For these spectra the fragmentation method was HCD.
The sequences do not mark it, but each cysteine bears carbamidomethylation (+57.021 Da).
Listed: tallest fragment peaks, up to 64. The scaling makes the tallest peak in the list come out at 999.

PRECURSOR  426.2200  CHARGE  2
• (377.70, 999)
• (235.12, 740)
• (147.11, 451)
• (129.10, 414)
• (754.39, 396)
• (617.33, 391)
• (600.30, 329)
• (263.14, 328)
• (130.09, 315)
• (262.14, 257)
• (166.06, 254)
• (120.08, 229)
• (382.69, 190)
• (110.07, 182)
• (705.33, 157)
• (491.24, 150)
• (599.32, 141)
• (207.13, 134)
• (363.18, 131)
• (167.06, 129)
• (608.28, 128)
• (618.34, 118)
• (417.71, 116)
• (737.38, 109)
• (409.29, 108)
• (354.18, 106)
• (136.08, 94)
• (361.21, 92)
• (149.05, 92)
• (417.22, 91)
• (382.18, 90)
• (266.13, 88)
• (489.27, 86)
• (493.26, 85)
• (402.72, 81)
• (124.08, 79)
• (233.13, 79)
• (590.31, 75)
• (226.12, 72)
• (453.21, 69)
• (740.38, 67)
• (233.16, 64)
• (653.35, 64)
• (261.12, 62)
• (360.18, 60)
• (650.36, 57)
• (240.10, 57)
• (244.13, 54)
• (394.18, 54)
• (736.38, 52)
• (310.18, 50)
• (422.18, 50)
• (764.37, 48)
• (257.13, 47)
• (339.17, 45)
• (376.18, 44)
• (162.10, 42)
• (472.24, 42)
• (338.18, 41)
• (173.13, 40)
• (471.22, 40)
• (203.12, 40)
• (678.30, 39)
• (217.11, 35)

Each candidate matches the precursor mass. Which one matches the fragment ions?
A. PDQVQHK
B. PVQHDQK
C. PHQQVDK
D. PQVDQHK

C. Series b and y, matched ions: 4 for A, 4 for B, 12 for C and 5 for D.

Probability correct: 90%
Ion assignments: 110.07: imm(H), 129.10: y1-18, 130.09: y1-17, 147.11: y1, 207.13: a2, 217.11: b2-18, 235.12: b2, 244.13: y2-18, 257.13: int. QQ, 262.14: y2, 266.13: int. HQ, 361.21: y3, 363.18: b3, 377.70: y6(2+), 394.18: int. HQQ, 417.22: p-18(2+), 417.71: p-17(2+), 471.22: int. QQVD, 472.24: y4-17, 489.27: y4, 491.24: b4, 493.26: int. HQQV, 590.31: b5, 599.32: y5-18, 600.30: y5-17, 617.33: y5, 705.33: b6, 736.38: y6-18, 754.39: y6